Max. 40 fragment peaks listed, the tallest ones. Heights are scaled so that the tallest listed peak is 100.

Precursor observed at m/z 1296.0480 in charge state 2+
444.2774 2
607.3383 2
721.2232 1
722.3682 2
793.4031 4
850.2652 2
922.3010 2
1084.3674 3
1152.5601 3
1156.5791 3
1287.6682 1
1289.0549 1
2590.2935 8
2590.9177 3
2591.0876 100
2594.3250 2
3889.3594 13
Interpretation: GC[Carbamidomethyl]DEMQEAYTSYYTVADYPVTK (90%)
Modified residues: carbamidomethylation on C2
Precursor error: -2.5 ppm
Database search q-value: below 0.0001
Order not fixed by the main ion series: G1-Q6, A8-Y9, T10-Y12, Y13-V15, P19-K22
Assignments: y4 at 444.2774 | y5 at 607.3383 | b6 at 721.2232 | y6 at 722.3682 | y7 at 793.4031 | b7 at 850.2652 | b9 at 1084.3674 | y10 at 1156.5791 | p at 2591.0876

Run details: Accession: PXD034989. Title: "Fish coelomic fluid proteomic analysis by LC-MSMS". Cleavage enzyme: trypsin. Mass spectrometer used: timsTOF Pro.